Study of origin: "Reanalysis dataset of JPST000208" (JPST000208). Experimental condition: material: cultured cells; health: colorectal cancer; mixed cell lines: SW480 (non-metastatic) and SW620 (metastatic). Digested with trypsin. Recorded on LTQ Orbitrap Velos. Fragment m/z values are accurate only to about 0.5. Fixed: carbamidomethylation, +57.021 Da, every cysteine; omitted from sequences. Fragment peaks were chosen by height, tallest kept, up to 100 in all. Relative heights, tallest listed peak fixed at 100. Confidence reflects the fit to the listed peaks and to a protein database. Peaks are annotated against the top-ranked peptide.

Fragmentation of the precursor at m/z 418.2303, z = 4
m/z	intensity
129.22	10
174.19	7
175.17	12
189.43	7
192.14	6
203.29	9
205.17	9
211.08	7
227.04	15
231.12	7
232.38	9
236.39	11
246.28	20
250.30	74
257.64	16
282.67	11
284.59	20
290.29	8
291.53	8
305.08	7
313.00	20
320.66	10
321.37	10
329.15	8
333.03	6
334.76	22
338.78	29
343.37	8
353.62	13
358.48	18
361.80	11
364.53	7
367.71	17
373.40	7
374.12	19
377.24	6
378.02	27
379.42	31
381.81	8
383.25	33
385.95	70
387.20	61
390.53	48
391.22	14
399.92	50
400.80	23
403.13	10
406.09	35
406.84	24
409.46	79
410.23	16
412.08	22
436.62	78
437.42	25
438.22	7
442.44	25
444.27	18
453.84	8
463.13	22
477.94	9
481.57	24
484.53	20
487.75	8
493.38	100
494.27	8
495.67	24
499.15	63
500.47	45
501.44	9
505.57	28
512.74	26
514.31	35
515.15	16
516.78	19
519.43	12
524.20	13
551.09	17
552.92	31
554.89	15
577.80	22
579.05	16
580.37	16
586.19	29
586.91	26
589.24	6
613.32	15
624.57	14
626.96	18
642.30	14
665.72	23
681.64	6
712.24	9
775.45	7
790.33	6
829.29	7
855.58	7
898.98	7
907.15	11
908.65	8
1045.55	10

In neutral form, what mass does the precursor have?
1668.892 Da, the result of (m/z minus 1.00728) times 4.

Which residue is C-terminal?
Arginine, i.e. R.

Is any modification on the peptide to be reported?
No, there is none to report.

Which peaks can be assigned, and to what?
y1 +R 175.17, y2 +A 246.28, y3 +H 383.25, y3^2 192.14, y4 +M 514.31, y5 +K 642.30, y7^2 +TE 436.62, y8^2 +L 493.38, b4 499.15, b4^2 250.30, b5^2 +W 343.37, b6^2 +L 399.92, y6-H2O^2 377.24, a1 129.22, y4 isotope 515.15

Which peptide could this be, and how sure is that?
- RKVDWLTEKMHAR (very high)